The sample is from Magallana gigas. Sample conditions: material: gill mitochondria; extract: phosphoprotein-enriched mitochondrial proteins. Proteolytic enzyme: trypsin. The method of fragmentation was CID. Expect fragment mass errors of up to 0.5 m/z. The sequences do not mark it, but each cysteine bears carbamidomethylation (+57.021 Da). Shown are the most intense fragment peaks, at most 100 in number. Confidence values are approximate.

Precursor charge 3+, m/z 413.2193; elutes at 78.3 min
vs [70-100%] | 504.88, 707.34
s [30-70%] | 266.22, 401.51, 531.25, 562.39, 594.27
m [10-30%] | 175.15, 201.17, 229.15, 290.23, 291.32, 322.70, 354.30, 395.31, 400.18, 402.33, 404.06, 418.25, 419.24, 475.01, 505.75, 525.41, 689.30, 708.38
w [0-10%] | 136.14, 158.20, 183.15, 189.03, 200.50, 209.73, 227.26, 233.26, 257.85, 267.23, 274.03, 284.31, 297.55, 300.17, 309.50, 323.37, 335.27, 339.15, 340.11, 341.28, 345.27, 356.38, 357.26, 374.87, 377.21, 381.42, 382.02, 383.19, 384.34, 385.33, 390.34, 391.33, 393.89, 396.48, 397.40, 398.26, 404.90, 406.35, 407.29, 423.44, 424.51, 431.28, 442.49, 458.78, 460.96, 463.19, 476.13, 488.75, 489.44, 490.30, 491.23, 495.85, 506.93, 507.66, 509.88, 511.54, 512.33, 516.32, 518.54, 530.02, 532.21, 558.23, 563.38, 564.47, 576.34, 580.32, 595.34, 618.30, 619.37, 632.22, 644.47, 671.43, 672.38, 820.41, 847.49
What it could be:
* STEIYLIQDR (confidence 99%)
Mass error: +0.9 ppm; Share of listed intensity explained: 45%; Backbone bonds with an ion: 7 of 9; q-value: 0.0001; Observed mass: 1236.636 Da; Stretches of unproven order: S1-T2, E3-I4
Peak labels:
175.15	y1
290.23	y2
418.25	y3
531.25	y4
266.22	y4(2+)
644.47	y5
322.70	y5(2+)
404.06	y6(2+)
525.41	y8(2+)
189.03	b2
431.28	b4
594.27	b5
707.34	b6
354.30	b6(2+)
820.41	b7
475.01	b8(2+)
400.18	y3-H2O
395.31	y6-H2O(2+)
300.17	b3-H2O
136.14	Y immonium
419.24	y3+i
532.21	y4+i
595.34	b5+i
708.38	b6+i